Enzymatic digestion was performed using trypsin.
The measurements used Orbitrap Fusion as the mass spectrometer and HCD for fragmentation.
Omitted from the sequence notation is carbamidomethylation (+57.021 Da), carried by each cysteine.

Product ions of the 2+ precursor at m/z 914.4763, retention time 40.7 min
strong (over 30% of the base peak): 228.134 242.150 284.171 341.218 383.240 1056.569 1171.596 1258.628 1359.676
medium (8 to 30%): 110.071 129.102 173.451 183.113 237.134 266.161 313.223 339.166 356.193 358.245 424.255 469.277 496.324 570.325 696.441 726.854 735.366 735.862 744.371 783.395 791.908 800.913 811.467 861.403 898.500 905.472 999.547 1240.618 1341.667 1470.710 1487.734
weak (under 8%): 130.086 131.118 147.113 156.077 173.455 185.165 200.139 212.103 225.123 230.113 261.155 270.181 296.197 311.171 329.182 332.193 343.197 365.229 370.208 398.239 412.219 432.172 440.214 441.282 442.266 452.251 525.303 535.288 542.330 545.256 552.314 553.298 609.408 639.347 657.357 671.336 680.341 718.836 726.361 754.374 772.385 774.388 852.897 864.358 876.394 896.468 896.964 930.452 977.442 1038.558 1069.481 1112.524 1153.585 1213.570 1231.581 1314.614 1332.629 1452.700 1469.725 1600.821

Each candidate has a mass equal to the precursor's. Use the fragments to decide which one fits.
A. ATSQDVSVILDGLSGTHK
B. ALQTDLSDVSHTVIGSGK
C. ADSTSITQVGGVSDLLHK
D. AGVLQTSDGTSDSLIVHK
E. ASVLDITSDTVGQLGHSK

The answer is D. b and y ion matches: 3 for A, 1 for B, 3 for C, 26 for D and 1 for E.

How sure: 99%
Peak labels: 110.071 immonium H, 129.102 y1-H2O, 130.086 y1-NH3, 147.113 y1, 200.139 a3, 212.103 internal-QT-H2O, 228.134 b3, 230.113 internal-QT, 237.134 internal-VH, 242.150 internal-LQ, 266.161 y2-H2O, 270.181 internal-GVL, 284.171 y2, 313.223 a4, 341.218 b4, 343.197 internal-LQT, 365.229 y3-H2O, 383.240 y3, 398.239 internal-GVLQ, 432.172 internal-QTSD, 441.282 a5, 442.266 internal-VLQT, 452.251 b5-NH3, 469.277 b5, 496.324 y4, 542.330 a6, 552.314 b6-H2O, 553.298 b6-NH3, 570.325 b6, 609.408 y5, 639.347 b7-H2O, 657.357 b7, 671.336 y13-H2O++, 680.341 y13++, 696.441 y6, 735.366 y14-H2O++, 735.862 y14-NH3++, 744.371 y14++, 754.374 b8-H2O, 772.385 b8, 791.908 y15-H2O++, 800.913 y15++, 811.467 y7, 898.500 y8, 905.472 parent-H2O++, 930.452 b10, 999.547 y9, 1038.558 y10-H2O, 1056.569 y10, 1153.585 y11-H2O, 1171.596 y11, 1240.618 y12-H2O, 1258.628 y12, 1314.614 b14-H2O, 1332.629 b14, 1341.667 y13-H2O, 1359.676 y13, 1469.725 y14-H2O, 1470.710 y14-NH3, 1487.734 y14, 1600.821 y15